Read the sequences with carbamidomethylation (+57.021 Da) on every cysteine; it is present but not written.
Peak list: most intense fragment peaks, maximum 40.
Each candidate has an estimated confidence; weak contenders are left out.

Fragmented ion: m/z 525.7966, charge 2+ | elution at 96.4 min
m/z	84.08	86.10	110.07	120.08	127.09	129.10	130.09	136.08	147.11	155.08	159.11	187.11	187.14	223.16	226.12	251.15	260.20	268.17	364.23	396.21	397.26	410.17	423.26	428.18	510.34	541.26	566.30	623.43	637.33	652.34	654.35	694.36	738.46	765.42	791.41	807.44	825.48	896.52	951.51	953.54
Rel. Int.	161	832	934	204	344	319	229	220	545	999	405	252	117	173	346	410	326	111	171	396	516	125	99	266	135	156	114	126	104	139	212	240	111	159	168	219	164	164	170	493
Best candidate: VSVLNDYIK
P(correct): 0.99
Other contenders: none
Modifications: none | Formula: C48H79N11O15 | Bonds covered: 7 of 8 | Organism: Caenorhabditis elegans | Stretches of unproven order: N5-D6
Ions assigned: 147.11 (y1), 260.20 (y2), 423.26 (y3), 652.34 (y5), 765.42 (y6), 951.51 (y8), 187.11 (b2), 129.10 (y1-H2O), 130.09 (y1-NH3), 268.17 (b3-H2O), 159.11 (a2), 84.08 (imm. K-NH3), 86.10 (imm. L/I), 136.08 (imm. Y)

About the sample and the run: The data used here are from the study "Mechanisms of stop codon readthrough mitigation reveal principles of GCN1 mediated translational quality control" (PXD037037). The study covers Caenorhabditis elegans and Homo sapiens. Digestion protease: trypsin. For these measurements the instrument was Q Exactive HF and fragmentation was done by HCD.